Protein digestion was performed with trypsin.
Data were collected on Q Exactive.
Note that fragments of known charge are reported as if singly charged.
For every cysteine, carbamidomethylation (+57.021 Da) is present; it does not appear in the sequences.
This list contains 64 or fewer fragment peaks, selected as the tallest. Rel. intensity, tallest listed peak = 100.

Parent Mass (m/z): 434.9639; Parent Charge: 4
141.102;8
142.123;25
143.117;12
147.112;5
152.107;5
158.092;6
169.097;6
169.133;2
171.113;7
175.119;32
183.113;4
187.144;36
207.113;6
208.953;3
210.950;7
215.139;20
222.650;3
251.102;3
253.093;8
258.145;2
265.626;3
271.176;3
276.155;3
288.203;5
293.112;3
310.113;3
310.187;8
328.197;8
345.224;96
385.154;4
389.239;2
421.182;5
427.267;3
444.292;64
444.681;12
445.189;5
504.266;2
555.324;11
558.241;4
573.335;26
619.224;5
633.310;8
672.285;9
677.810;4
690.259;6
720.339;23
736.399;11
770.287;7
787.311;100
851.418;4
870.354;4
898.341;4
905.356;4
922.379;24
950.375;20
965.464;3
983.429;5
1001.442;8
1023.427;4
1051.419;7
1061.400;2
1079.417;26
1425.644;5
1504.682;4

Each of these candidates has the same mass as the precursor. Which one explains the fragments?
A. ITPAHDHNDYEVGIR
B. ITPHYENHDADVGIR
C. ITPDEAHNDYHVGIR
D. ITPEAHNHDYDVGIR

A fits best. Matching the b and y ions to the spectrum gives 13 for A, 7 for B, 7 for C and 7 for D.

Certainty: 99%
Annotated peaks:
  141.10 internal PA-CO
  143.12 internal GI-CO
  158.09 y1-NH3
  169.10 internal PA
  171.11 internal GI
  175.12 y1
  187.14 a2
  215.14 b2
  222.65 y4(2+)
  253.09 internal HD
  271.18 y2-NH3
  288.20 y2
  293.11 internal YE
  328.20 y3-NH3
  345.22 y3
  421.18 internal PAHD
  427.27 y4-NH3
  444.29 y4
  555.32 y5-H2O
  558.24 internal PAHDH
  573.34 y5
  672.29 internal PAHDHN
  677.81 y11(2+)
  736.40 y6
  851.42 y7
  965.46 y8
  983.43 b9-H2O
  1001.44 b9
  1425.64 y12
  1504.68 y13-H2O